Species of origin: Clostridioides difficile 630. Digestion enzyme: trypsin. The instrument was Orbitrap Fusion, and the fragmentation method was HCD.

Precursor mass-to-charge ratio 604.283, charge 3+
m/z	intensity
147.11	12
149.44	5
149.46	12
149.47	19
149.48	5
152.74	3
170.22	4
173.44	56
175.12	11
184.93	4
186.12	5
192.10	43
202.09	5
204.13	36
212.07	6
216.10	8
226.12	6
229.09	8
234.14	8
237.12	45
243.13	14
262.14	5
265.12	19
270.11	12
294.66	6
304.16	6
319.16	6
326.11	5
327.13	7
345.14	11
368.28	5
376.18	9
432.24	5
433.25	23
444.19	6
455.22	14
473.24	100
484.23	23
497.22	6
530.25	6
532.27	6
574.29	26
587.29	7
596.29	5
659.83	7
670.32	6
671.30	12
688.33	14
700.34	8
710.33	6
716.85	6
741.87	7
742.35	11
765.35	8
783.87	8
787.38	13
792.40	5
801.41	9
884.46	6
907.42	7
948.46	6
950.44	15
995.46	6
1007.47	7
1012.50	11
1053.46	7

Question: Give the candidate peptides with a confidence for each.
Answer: YTNNNKQM[Oxidation]LNTPGDGK [confident, 99%]

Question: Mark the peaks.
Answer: 147.11: y1+, 204.13: y2+, 319.16: y3+, 376.18: y4+, 473.24: y5+, 237.12: y5++, 574.29: y6+, 688.33: y7+, 801.41: y8+, 948.46: y9+, 659.83: y12++, 716.85: y13++, 265.12: b2+, 186.12: y2-H2O+, 455.22: y5-H2O+, 670.32: y7-H2O+, 671.30: y7-NH3+, 530.25: y10-NH3++, 765.35: y14-NH3++, 497.22: b8-NH3++, 216.10: internal TN, 229.09: internal NN, 270.11: internal PGD, 327.13: internal PGDG

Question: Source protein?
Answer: DNA mismatch repair protein MutL (mutL, Q187T7), residues 190 to 205.